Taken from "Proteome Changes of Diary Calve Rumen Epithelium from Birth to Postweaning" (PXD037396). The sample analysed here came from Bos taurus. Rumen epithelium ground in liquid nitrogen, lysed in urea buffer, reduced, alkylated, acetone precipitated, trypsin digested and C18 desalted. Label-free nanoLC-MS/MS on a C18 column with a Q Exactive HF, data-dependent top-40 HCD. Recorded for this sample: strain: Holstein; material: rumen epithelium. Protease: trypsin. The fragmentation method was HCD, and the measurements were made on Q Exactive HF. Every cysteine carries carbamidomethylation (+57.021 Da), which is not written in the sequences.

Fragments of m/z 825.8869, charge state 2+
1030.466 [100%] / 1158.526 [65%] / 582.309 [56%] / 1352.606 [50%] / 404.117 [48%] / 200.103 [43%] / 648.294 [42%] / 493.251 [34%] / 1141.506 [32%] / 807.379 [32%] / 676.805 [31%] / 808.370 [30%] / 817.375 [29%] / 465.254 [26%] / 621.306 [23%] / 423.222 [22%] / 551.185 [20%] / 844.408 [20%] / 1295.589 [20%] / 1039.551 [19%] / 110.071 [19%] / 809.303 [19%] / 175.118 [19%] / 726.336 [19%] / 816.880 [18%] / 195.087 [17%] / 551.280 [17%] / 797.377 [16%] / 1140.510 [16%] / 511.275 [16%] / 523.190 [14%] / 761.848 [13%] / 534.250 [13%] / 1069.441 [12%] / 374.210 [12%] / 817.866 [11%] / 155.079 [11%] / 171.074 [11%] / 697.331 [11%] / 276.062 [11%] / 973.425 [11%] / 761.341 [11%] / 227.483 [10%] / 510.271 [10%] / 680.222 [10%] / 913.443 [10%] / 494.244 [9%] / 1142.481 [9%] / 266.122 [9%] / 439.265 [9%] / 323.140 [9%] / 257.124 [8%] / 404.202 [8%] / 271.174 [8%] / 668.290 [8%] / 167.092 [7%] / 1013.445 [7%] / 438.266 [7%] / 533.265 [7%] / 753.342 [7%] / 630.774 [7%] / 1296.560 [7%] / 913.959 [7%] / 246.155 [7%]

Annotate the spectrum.
  175.118 y1
  246.155 y2
  374.210 y3
  511.275 y4
  582.309 y5
  697.331 y6
  844.408 y7
  1030.466 y9
  1158.526 y10
  1295.589 y11
  648.294 y11^2
  1352.606 y12
  676.805 y12^2
  726.336 y13^2
  761.848 y14^2
  797.377 y15^2
  200.103 b3
  493.251 b6
  621.306 b7
  807.379 b9
  1140.510 b12
  494.244 y4-NH3
  1013.445 y9-NH3
  1141.506 y10-NH3
  668.290 y12-NH3^2
  753.342 y14-NH3^2
  630.774 b13-NH3^2
  465.254 a6
  816.880 precursor-H2O^2
  817.375 precursor-NH3^2
  167.092 GH-CO internal
  195.087 GH internal
  266.122 HQ internal
  110.071 Imm-H

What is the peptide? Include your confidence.
GAAVGHQGEFDAHQAR, 99%

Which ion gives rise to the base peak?
The peak at m/z 1030.466 is assigned to y9, which represents the last 9 residues (GEFDAHQAR), charge 1+.

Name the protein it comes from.
Endoplasmic reticulum metallopeptidase 1 (ERMP1, F1MI95), residues 102 to 117.

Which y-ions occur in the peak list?
y1, y2, y3, y4, y5, y6, y7, y9, y10, y11, y12, y13, y14 and y15.

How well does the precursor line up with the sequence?
Error in ppm: -4.0 (calculated m/z 825.8902).